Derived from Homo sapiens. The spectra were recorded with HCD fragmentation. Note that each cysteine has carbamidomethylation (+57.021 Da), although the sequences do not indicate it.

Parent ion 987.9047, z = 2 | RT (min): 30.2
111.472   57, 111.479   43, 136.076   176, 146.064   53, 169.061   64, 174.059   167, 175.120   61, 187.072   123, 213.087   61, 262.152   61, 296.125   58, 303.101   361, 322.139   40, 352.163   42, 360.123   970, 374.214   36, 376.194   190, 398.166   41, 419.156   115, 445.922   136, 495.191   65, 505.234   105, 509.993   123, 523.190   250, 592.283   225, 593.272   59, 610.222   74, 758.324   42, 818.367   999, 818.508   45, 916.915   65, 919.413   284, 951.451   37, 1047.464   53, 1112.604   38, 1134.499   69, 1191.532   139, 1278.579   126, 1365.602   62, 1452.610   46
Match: [+42.0106]-MEGYSSSGSQTPESENSR (near certain)
PTMs: acetylation on the N-terminus
Theoretical neutral mass: 1973.7909 Da
Precursor mass error: +2.0 ppm
Matched intensity: 78%
Bond coverage: 15 of 17
Protein: GRAM domain-containing protein 2B (GRAMD2B, Q96HH9)
Protein positions: 265-282
Organism: Homo sapiens
Observed mass: 1973.795 Da
Residues the ladder does not order: P12-S14
Peak assignments: 175.12 y1 | 262.15 y2 | 376.19 y3 | 505.23 y4 | 818.37 y7 | 919.41 y8 | 1047.46 y9 | 1134.50 y10 | 1191.53 y11 | 1278.58 y12 | 1365.60 y13 | 1452.61 y14 | 174.06 b1 | 303.10 b2 | 360.12 b3 | 523.19 b4 | 610.22 b5 | 146.06 a1 | 495.19 a4 | 169.06 internal EG-H2O | 187.07 internal EG | 136.08 imm. Y